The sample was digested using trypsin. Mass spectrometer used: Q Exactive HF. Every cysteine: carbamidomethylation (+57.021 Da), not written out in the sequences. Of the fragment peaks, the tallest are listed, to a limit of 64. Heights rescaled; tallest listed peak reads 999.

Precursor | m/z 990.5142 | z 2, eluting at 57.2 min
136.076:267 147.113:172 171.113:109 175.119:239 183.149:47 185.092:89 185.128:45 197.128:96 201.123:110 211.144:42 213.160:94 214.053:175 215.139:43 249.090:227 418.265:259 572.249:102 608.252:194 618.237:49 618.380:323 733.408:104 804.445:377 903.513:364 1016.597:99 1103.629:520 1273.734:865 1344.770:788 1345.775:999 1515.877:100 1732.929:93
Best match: TM[+15.9949]GCGIAGLSIVADSLSAIK
Assignment confidence: 0.99
Modifications: oxidation on M2; Formula: C83H146N22O29S2; Calculated mass: 1979.0067 Da; Precursor mass error: +3.6 ppm; Intensity explained: 81%; Neutral mass: 1979.014 Da; Order not fixed by the main ion series: T1-M2, G3-I6, G8-L9, S15-L16, S17-I19
Fragment annotation:
136.076 267 ?
147.113 172 y1
171.113 109 internal GI
175.119 239 ?
183.149 47 ?
185.092 89 b2-CH4SO
185.128 45 internal IA
197.128 96 ?
201.123 110 internal LS
211.144 42 ?
213.160 94 internal IV
214.053 175 ?
215.139 43 ?
249.090 227 b2
418.265 259 y4
572.249 102 b6-CH4SO
608.252 194 ?
618.237 49 b6-H2O
618.380 323 y6
733.408 104 y7
804.445 377 y8
903.513 364 y9
1016.597 99 y10
1103.629 520 y11
1273.734 865 y13
1344.770 788 y14
1345.775 999 y14 iso1
1515.877 100 ?
1732.929 93 ?